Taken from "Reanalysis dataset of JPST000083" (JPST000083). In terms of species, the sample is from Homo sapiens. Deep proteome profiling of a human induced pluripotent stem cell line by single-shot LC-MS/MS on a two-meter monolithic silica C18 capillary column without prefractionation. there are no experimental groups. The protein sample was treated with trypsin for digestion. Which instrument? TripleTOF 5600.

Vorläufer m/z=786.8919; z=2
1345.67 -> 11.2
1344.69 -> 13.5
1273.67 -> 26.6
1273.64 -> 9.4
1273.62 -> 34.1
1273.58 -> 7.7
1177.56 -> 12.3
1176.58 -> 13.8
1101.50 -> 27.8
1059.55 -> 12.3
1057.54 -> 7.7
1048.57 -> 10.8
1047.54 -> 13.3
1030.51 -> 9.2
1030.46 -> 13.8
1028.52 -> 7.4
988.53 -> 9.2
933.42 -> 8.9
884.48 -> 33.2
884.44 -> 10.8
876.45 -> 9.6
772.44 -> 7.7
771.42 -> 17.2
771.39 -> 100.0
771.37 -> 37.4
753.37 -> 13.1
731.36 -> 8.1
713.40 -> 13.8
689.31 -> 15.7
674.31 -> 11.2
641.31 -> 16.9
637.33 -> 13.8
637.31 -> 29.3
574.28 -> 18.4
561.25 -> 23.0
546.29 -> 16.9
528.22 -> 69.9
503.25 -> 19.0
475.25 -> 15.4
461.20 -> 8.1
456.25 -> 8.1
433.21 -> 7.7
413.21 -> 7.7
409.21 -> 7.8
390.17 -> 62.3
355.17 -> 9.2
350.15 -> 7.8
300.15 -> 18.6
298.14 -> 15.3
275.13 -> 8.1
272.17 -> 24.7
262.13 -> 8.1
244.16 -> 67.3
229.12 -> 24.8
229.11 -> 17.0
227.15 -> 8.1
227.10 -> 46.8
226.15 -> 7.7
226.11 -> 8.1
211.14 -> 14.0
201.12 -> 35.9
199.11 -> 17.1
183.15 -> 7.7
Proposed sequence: VEAPEYIPISDDPK (99%)
Modifications: none
Calculated mass: 1571.7719 Da
Intensity explained: 38%
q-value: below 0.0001
Protein: Lysine-rich nucleolar protein 1 (KNOP1, Q1ED39)
Taxon: Homo sapiens
Precursor neutral mass: 1571.769 Da
Residues whose order the peaks leave open: V1-E2, P8-I9, S10-D12, P13-K14
Annotated peaks:
  201.12 a2
  226.15 y2-H2O
  229.12 b2
  244.16 y2
  300.15 b3
  461.20 int(APEY)
  503.25 int(PEYI)
  561.25 y5
  637.31 y11 2+
  689.31 b6
  753.37 y7-H2O
  771.39 y7
  884.48 y8
  1030.51 y9-NH3
  1047.54 y9
  1176.58 y10
  1273.64 y11
  1344.69 y12